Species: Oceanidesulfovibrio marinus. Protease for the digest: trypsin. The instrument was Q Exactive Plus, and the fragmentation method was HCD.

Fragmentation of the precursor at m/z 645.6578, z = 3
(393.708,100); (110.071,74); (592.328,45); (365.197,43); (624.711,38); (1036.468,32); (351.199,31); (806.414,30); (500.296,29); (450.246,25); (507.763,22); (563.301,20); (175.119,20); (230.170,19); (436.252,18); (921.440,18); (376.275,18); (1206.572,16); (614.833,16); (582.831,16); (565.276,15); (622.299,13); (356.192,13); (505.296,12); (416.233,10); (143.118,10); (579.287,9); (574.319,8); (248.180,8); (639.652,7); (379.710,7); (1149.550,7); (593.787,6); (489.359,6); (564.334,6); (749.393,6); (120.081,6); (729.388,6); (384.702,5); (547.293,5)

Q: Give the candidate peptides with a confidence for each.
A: (tmt)-FGASHGLDDGGLEGFAR (prob. 0.99)

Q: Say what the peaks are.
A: 110.071 = immonium H; 120.081 = immonium F; 175.119 = y1; 230.170 = tag ion; 356.192 = b5-H2O 2+; 365.197 = b5 2+; 384.702 = b6-H2O 2+; 393.708 = b6 2+; 450.246 = y4; 505.296 = b3; 507.763 = b8 2+; 564.334 = a4; 565.276 = b9 2+; 574.319 = b4-H2O; 579.287 = y5; 592.328 = b4; 593.787 = b10 2+; 622.299 = b11 2+; 639.652 = prec-H2O 3+; 729.388 = b5; 749.393 = y7; 806.414 = y8; 921.440 = y9; 1036.468 = y10; 1149.550 = y11; 1206.572 = y12